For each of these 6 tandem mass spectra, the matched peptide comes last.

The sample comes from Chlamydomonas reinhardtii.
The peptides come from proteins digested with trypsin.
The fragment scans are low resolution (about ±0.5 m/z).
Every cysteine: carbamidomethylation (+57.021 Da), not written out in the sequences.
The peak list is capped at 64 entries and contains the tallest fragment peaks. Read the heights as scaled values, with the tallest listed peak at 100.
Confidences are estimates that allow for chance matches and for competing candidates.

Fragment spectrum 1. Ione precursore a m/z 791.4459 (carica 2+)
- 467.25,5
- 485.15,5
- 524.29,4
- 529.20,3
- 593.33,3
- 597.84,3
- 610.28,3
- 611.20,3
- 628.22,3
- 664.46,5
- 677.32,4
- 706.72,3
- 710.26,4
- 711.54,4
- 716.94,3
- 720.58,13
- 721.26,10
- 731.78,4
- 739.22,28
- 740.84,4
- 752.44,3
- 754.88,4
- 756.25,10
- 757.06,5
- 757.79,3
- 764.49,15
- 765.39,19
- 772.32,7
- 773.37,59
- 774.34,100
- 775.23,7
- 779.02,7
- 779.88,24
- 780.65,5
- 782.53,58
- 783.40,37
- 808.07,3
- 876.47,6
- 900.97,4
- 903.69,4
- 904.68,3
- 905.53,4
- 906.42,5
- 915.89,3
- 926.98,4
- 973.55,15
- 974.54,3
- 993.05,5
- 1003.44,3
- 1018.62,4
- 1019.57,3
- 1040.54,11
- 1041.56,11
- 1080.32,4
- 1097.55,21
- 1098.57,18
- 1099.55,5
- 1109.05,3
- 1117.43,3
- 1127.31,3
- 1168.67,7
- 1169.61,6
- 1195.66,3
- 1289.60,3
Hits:
- AAIGTAGPEDVVLLAGK	90%
Fragment annotation: 782.53 (precursor-H2O^2), 1097.55 (y11), 1098.57 (y11 iso1), 720.58 (y15^2), 1040.54 (y10), 756.25 (y16^2), 1168.67 (y12), 1169.61 (y12 iso1), 467.25 (b6-H2O), 485.15 (b6), 524.29 (b7-H2O), 1289.60 (b14-H2O)

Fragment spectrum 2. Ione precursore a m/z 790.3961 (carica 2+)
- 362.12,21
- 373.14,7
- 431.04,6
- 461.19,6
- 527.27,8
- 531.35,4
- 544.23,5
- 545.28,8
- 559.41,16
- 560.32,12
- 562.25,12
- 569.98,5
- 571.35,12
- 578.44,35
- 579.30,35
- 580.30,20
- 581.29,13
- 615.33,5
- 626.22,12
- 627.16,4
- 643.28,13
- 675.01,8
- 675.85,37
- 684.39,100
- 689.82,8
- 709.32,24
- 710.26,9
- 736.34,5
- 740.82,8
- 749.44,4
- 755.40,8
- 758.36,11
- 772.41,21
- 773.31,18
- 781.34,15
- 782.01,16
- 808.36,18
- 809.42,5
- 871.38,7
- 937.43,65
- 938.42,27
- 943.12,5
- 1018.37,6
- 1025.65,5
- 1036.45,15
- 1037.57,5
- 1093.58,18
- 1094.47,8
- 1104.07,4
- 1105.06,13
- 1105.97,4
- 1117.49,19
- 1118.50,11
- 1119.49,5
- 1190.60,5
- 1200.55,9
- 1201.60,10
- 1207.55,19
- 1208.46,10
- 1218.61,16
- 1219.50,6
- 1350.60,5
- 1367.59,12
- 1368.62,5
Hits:
- VICNGVEVM[Oxidation]TVGGTK	99%
Fragment annotation: 684.39 (y13^2), 937.43 (y9), 938.42 (y9 iso1), 709.32 (y7), 362.12 (y4), 772.41 (b7), 1207.55 (y12), 1093.58 (y11), 808.36 (y8), 1218.61 (b11), 781.34 (precursor-H2O^2), 1036.45 (y10), 643.28 (b6), 626.22 (b6-NH3), 562.25 (y6), 1367.59 (y13), 1208.46 (y12 iso1), 1201.60 (b11-NH3), 1200.55 (b11-H2O), 710.26 (y7 iso1), 527.27 (b5-NH3), 1094.47 (y11 iso1), 740.82 (y14^2), 545.28 (y6-NH3), 755.40 (b7-NH3), 373.14 (b3), 871.38 (b8), 1018.37 (b9), 461.19 (y5), 1219.50 (b11 iso1), 1119.49 (b10), 615.33 (a6), 809.42 (y8 iso1), 1350.60 (y13-NH3), 1037.57 (y10 iso1), 1368.62 (y13 iso1), 627.16 (b6-NH3 iso1)

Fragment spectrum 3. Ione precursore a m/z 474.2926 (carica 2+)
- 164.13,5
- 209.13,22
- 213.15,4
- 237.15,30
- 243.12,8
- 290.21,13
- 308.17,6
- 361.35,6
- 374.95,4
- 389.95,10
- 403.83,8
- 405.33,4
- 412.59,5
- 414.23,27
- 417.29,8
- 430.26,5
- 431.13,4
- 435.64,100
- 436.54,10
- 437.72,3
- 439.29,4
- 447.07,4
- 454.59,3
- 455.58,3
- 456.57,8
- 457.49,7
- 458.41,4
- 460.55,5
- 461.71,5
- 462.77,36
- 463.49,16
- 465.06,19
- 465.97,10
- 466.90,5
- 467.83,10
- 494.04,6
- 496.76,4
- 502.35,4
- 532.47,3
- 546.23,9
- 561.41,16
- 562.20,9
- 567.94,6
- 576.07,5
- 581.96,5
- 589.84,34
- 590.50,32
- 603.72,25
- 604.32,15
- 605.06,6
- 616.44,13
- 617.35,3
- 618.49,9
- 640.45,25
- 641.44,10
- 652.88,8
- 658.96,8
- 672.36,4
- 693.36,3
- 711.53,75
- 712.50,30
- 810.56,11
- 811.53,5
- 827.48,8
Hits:
- HVAPILAAR	98%
Fragment annotation: 711.53 (y7), 712.50 (y7 iso1), 237.15 (b2), 640.45 (y6), 209.13 (a2), 290.21 (b3-H2O), 810.56 (y8), 641.44 (y6 iso1), 308.17 (b3), 811.53 (y8 iso1), 430.26 (y4), 405.33 (b4)

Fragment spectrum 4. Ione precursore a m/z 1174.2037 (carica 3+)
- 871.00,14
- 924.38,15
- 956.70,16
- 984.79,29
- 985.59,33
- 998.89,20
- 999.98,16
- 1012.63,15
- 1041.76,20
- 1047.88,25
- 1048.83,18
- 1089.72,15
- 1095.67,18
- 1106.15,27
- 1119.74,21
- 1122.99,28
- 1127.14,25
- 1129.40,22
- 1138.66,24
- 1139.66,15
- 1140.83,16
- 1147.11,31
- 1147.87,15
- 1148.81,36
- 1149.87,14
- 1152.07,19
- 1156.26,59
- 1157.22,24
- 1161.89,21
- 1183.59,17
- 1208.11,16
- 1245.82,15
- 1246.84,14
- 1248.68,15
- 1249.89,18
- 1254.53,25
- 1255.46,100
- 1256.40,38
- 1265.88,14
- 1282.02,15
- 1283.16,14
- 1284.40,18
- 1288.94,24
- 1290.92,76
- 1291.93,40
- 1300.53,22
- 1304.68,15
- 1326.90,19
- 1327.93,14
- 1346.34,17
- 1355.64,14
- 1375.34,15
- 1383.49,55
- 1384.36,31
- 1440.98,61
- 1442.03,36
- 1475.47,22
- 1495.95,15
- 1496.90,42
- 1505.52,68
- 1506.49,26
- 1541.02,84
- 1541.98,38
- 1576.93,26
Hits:
- AALNAAEDGQAGIQELGGNATMLFYHSEEGNEGR	90%
Fragment annotation: 1255.46 (y23^2), 1541.02 (y29^2), 1290.92 (y24^2), 1505.52 (y28^2), 1440.98 (y27^2), 1383.49 (y26^2), 1106.15 (y20^2), 1041.76 (y19^2), 956.70 (y17^2), 1012.63 (b11), 924.38 (b10-NH3), 871.00 (y15^2)

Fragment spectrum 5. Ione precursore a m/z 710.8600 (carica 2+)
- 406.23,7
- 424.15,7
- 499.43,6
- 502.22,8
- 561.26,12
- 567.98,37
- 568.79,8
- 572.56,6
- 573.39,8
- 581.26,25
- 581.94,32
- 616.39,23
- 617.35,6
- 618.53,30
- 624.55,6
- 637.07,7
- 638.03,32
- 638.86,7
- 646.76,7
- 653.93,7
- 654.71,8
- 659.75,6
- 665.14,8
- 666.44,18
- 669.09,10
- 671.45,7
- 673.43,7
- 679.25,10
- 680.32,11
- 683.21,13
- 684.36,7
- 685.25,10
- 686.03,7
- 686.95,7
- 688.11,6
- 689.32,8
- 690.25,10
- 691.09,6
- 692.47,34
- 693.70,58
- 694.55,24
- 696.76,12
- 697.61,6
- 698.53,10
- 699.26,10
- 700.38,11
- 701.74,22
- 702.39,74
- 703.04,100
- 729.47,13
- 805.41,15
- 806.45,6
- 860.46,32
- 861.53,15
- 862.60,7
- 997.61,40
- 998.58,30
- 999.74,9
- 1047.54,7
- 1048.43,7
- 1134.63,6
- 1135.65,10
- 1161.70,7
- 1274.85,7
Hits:
- NATHHMINGANLK	99%
Fragment annotation: 997.61 (y9), 567.98 (y10^2), 692.47 (b6), 860.46 (y8), 638.03 (b12^2), 618.53 (y11^2), 998.58 (y9 iso1), 581.26 (b11^2), 616.39 (y6), 701.74 (precursor-H2O^2), 805.41 (b7), 861.53 (y8 iso1), 729.47 (y7), 561.26 (b5), 502.22 (y5), 424.15 (b4), 653.93 (y12^2), 1047.54 (b10), 1161.70 (b11), 406.23 (b4-H2O), 617.35 (y6 iso1), 499.43 (y9^2), 806.45 (b7 iso1), 1134.63 (y10)

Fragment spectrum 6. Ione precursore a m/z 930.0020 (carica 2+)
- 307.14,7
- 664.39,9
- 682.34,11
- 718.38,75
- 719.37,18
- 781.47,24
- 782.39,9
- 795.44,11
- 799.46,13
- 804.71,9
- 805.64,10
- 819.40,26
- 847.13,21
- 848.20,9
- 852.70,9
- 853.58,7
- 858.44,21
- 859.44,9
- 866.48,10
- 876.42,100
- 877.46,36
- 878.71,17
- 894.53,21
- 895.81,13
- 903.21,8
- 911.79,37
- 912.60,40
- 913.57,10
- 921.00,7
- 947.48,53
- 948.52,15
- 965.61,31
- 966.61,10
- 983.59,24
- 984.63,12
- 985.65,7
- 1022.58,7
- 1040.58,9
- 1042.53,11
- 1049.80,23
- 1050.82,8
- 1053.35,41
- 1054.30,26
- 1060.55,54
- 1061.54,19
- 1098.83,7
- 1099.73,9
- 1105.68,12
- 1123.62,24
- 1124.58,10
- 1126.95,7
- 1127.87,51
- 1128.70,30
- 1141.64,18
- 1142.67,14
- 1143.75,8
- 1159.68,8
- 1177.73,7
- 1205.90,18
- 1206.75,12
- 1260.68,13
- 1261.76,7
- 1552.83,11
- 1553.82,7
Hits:
- VSLGLETVLAGTPSNICK	90%
Fragment annotation: 876.42 (y8), 718.38 (y6), 1060.55 (y10), 947.48 (y9), 912.60 (b9), 877.46 (y8 iso1), 965.61 (b10-H2O), 819.40 (y7), 1123.62 (b12-H2O), 983.59 (b10), 781.47 (b8-H2O), 858.44 (y8-H2O), 894.53 (b9-H2O), 1061.54 (y10 iso1), 719.37 (y6 iso1), 1141.64 (b12), 948.52 (y9 iso1), 1142.67 (b12 iso1), 1260.68 (y12), 799.46 (b8), 984.63 (b10 iso1), 1042.53 (y10-H2O), 682.34 (b7-H2O), 1552.83 (b16), 913.57 (b9 iso1), 1124.58 (b12-H2O iso1), 966.61 (b10-H2O iso1), 1040.58 (b11), 782.39 (b8-H2O iso1), 1159.68 (y11), 307.14 (y2), 1553.82 (b16 iso1), 1261.76 (y12 iso1), 921.00 (precursor-H2O^2), 1022.58 (b11-H2O)